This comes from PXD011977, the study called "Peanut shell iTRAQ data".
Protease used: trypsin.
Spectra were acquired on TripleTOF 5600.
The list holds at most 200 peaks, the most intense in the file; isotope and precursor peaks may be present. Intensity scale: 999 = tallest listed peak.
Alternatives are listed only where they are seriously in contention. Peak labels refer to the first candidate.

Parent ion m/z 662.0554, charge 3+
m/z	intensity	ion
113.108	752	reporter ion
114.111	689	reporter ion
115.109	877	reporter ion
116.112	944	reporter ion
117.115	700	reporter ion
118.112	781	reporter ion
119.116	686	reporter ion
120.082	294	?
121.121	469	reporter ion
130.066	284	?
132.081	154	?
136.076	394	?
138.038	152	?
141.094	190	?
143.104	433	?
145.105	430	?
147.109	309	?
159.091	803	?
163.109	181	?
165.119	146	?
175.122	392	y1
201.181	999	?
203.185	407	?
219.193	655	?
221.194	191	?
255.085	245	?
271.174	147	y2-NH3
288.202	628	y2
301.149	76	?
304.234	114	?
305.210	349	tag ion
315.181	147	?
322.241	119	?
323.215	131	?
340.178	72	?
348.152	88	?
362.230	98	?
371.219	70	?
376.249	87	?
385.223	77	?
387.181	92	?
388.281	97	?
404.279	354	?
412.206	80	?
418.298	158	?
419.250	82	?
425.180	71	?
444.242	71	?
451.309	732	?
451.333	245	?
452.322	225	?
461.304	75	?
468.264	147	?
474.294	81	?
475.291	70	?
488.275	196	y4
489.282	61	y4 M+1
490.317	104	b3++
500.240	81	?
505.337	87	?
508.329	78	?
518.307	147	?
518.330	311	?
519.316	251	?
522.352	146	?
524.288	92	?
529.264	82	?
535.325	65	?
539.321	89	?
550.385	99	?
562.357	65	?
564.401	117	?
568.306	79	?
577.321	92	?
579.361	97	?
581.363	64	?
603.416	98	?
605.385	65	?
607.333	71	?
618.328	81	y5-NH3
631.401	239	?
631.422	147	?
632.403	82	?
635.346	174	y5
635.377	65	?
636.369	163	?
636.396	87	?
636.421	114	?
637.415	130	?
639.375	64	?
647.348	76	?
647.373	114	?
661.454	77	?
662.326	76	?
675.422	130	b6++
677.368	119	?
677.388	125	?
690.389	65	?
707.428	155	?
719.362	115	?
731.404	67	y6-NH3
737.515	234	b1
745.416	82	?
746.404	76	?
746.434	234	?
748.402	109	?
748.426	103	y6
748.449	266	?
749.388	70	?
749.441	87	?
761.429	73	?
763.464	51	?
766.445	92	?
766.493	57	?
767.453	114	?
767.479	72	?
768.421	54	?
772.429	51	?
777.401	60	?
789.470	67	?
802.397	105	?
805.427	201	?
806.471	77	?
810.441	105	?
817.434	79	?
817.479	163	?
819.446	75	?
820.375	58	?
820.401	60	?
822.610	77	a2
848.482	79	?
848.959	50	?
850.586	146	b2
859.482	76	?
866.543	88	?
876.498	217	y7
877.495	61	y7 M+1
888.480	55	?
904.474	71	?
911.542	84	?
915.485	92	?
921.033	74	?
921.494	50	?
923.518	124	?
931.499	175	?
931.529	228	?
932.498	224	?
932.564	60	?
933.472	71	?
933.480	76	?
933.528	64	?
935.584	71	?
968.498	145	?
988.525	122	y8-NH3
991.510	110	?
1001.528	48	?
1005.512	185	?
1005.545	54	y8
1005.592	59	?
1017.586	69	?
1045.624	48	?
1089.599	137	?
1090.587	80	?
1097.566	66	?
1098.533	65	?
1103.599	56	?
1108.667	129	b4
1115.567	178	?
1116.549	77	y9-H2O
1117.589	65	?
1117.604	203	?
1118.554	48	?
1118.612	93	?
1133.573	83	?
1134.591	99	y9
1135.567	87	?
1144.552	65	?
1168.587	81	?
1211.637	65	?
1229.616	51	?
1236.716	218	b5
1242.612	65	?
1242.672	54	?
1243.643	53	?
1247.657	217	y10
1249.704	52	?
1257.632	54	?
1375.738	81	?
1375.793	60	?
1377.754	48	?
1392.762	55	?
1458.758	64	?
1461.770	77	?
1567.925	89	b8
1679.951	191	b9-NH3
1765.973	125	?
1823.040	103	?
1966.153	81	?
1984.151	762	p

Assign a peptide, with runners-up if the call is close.
(itraq8)-K(itraq8)LEEQLFAEIR - firm, 99%